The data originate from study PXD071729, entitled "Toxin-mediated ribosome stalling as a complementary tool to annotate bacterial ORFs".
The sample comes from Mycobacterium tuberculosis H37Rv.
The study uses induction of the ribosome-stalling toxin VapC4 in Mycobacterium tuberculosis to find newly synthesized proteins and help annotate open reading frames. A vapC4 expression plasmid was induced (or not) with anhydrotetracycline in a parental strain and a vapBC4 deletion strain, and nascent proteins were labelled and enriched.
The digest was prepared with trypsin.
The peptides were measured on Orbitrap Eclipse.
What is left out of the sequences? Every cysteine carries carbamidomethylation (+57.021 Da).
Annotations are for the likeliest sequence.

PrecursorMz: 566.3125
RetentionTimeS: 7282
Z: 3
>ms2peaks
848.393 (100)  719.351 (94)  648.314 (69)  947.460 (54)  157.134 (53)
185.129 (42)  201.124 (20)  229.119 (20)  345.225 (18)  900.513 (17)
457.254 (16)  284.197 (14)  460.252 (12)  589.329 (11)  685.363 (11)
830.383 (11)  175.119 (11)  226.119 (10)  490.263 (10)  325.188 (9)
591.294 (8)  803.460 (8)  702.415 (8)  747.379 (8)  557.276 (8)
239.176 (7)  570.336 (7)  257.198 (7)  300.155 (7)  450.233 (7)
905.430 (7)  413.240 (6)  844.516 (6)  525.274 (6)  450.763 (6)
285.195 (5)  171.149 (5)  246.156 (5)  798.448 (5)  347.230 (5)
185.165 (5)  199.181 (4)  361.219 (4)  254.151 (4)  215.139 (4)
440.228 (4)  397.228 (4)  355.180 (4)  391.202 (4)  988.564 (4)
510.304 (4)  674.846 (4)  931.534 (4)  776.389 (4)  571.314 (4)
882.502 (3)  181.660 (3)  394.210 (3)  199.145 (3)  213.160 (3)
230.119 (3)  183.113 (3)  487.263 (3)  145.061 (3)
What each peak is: 171.15 -> a2 | 175.12 -> y1 | 199.15 -> b2 | 246.16 -> y2 | 440.23 -> y5-NH3 | 457.25 -> y5 | 570.34 -> y6 | 571.31 -> b6 | 685.36 -> y7 | 798.45 -> y8
Assignment: VVVTGDVTQIDLPGGAR (prob. 90%)
Chemical formula: C73H125N21O25
Error: +0.1 ppm
Intensity explained: 9%
Bond coverage: 8 of 16
Taxon: Mycobacterium tuberculosis
Probably mixed in: ALVEAGMDVAR (2+, m/z 566.29): 185.13 -> b2 | 284.20 -> b3 | 345.23 -> y3 | 413.24 -> b4 | 460.25 -> y4 | 591.29 -> y5 | 648.31 -> y6 | 719.35 -> y7 | 848.39 -> y8 | 947.46 -> y9